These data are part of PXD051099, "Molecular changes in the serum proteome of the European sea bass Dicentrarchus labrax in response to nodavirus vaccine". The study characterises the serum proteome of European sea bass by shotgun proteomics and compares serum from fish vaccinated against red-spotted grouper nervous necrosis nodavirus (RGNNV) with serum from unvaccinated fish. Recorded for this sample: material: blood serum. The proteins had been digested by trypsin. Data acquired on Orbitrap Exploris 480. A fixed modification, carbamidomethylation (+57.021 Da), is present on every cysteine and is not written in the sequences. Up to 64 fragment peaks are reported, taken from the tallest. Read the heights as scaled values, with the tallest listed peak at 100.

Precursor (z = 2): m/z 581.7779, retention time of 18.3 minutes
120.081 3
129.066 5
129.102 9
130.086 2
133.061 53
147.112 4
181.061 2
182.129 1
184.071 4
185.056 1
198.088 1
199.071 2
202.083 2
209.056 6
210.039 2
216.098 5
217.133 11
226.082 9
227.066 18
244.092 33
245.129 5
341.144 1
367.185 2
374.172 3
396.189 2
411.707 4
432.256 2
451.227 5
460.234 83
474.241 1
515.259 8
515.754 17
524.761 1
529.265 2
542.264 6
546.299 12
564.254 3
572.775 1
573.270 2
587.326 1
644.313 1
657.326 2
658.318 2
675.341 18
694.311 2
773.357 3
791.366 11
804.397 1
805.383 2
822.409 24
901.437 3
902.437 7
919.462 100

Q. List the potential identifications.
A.
* DQPFENREK, probability 99%

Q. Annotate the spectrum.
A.
mz,ion
919.46,y7+
460.23,y7++
244.09,b2+
822.41,y6+
227.07,b2-NH3+
675.34,y5+
515.75,y8-NH3++
546.30,y4+
217.13,internal-PF-CO
226.08,b2-H2O+
129.10,y1-H2O+
515.26,y8-H2O++
902.44,y7-NH3+
216.10,a2+
245.13,internal-PF
451.23,y7-H2O++
411.71,y6++
147.11,y1+
374.17,internal-PFE
773.36,internal-PFENRE
120.08,immonium F
658.32,y5-NH3+
130.09,y1-NH3+
657.33,y5-H2O+
805.38,y6-NH3+
432.26,y3+
573.27,precursor-NH3++
644.31,internal-PFENR
804.40,y6-H2O+
341.14,b3+
572.78,precursor-H2O++

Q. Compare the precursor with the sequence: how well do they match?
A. Theoretical m/z = 581.7780, thus error = -0.2 ppm.

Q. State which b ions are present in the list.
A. b2 and b3.

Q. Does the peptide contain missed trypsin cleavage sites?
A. Missed sites: 1, after R7.